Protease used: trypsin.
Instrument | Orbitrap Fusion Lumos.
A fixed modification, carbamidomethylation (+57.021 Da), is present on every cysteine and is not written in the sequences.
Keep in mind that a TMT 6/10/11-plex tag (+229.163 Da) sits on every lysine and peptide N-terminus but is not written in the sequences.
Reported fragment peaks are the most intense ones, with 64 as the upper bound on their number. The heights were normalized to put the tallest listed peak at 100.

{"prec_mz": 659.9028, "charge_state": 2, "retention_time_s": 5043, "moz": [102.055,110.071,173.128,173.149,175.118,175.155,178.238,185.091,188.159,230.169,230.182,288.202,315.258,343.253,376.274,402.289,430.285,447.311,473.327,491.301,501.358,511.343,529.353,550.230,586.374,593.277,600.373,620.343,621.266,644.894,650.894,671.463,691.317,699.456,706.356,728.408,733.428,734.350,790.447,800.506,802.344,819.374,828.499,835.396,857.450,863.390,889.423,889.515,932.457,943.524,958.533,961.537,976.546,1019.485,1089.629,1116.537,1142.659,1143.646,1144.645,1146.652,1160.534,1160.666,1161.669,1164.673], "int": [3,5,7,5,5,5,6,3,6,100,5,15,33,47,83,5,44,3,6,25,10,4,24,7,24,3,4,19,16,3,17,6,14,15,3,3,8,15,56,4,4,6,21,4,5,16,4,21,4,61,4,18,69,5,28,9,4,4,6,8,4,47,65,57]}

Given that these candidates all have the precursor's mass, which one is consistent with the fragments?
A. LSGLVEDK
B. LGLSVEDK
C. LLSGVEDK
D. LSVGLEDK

D, that is, LSVGLEDK.

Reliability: near certain
Fragment annotation:
mz,ion
102.055,imm(E)
230.169,intact tag
315.258,a1
343.253,b1
376.274,y1
402.289,a2
430.285,b2
491.301,y2
501.358,a3
511.343,b3-H2O
529.353,b3
586.374,b4
620.343,y3
650.894,prec-H2O^2
671.463,a5
699.456,b5
733.428,y4
790.447,y5
800.506,a6
828.499,b6
889.515,y6
943.524,b7
958.533,y7-H2O
976.546,y7